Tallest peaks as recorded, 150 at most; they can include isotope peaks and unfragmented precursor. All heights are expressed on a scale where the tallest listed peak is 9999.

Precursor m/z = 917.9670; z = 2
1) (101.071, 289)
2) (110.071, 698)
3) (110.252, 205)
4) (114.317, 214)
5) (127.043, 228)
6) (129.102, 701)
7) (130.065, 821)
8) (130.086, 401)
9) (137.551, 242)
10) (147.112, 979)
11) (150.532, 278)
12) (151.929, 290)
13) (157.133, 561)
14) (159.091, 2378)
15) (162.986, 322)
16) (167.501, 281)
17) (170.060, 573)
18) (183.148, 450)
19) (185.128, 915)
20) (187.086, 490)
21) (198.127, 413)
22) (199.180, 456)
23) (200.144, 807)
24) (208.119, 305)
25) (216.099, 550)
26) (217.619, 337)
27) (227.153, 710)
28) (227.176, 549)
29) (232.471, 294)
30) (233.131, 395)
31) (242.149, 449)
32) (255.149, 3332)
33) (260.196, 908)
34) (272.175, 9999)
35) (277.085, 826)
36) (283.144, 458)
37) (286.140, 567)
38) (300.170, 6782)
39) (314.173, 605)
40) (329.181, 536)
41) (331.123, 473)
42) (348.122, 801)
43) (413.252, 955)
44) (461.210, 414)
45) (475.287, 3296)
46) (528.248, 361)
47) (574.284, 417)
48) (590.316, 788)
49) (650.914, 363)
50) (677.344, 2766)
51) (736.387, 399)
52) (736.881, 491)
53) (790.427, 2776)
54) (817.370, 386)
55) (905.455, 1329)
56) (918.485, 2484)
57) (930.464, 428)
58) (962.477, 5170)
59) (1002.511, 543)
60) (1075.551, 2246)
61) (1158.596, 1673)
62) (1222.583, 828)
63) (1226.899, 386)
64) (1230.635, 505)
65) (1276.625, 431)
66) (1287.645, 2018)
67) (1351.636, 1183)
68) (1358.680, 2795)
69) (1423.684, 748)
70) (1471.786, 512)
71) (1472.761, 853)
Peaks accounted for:
147.112 → y1 +K
260.196 → y2 +L
475.287 → y4 +SQ
590.316 → y5 +D
677.344 → y6 +S
790.427 → y7 +L
905.455 → y8 +D
962.477 → y9 +G
1075.551 → y10 +L
1351.636 → y12 +EM[Oxidation]
300.170 → b2 +WL
413.252 → b3 +L
930.464 → b8
129.102 → y1-H2O
130.086 → y1-NH3
1158.596 → y11-CH4SO
1287.645 → y12-CH4SO
1358.680 → y13-CH4SO
272.175 → a2
157.133 → LA-CO internal
185.128 → LA internal
199.180 → LL-CO internal
216.099 → SQ internal
227.176 → LL internal
242.149 → QL internal
277.085 → EM[Oxidation] internal
286.140 → LGD internal
314.173 → LAE internal
329.181 → SQL internal
331.123 → DSQ internal
348.122 → AEM[Oxidation] internal
101.071 → imm. Q
159.091 → imm. W
Matches: {"WLLAEM[Oxidation]LGDLSDSQLK": "99%"}
Mods: oxidation on M6
Theoretical neutral mass: 1833.9183 Da
Precursor mass error: +0.7 ppm
Share of listed intensity explained: 72%
Cleavages seen: 12 of 15
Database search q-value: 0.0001
Measured neutral mass: 1833.919 Da
Order taken from the database: W1-L2, E5-M6, S13-Q14

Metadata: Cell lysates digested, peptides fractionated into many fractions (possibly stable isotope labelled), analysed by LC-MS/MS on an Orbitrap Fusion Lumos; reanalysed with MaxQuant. Sample conditions: material: cells. Digestion: trypsin. The instrument used was Orbitrap Fusion Lumos.